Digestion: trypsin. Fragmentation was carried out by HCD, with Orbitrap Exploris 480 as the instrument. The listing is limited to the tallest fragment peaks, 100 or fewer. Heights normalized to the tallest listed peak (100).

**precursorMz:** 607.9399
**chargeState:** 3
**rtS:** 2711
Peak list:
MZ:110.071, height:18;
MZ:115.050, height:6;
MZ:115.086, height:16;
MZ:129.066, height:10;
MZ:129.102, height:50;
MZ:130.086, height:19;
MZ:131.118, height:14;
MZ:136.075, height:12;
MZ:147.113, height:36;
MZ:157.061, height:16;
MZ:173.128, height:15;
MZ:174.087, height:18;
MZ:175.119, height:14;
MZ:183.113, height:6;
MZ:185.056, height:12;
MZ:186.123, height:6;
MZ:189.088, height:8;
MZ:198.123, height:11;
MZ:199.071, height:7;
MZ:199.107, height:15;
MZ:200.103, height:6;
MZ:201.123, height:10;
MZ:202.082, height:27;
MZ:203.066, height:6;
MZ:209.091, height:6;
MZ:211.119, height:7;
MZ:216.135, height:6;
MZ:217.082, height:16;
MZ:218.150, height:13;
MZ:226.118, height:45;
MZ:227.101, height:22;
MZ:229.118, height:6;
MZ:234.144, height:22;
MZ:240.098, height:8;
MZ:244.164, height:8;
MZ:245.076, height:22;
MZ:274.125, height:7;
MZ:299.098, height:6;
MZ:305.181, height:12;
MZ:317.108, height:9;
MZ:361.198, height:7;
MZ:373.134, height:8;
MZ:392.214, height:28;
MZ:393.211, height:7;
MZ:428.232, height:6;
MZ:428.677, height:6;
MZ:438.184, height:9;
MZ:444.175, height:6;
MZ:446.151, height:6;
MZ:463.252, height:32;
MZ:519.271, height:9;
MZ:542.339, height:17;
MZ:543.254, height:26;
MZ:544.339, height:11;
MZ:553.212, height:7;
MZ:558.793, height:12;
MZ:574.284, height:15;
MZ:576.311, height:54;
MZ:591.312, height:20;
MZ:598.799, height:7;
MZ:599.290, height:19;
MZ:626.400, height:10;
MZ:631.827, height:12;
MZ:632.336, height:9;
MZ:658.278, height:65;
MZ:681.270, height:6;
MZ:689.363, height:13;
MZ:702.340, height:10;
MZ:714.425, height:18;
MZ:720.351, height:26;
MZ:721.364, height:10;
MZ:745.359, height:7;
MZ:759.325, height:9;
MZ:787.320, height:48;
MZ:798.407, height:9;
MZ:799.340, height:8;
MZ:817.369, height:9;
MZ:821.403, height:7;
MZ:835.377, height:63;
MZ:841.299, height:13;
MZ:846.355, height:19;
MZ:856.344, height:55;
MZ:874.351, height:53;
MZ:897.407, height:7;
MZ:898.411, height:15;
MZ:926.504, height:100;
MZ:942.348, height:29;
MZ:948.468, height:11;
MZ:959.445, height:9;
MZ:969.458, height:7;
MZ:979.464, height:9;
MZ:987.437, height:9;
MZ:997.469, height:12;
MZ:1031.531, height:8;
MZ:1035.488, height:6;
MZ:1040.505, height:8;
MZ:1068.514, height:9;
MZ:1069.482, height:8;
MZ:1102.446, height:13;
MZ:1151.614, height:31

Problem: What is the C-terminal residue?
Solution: K, lysine.

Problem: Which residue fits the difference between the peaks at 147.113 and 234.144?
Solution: With a residue mass of 87.032, serine (S) matches the gap of 87.031.

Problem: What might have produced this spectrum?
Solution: AREADDESLDEQASASK 0.99

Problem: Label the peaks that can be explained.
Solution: y1-H2O (129.10) | y1-NH3 (130.09) | y1 (147.11) | b2-NH3 (211.12) | y2-H2O (216.14) | y2 (234.14) | y3 (305.18) | internal-DEQ (373.13) | y4 (392.21) | b8-H2O 2+ (428.68) | internal-DEQA (444.18) | y5 (463.25) | b5 (543.25) | y6-NH3 (574.28) | y6 (591.31) | b6 (658.28) | y7-H2O (702.34) | y7 (720.35) | b14 2+ (759.33) | b7 (787.32) | y8-H2O (817.37) | y8 (835.38) | a8 (846.36) | b8-H2O (856.34) | b8 (874.35) | y9 (948.47) | a9 (959.45) | b9 (987.44) | y10 (1035.49)
Looks chimeric with: LC(cam)TC(cam)QDC(cam)MK, 2+, precursor 608.23. Ions: y3 (438.18) | y4 (553.21) | y5 (681.27) | y6 (841.30) | y7 (942.35)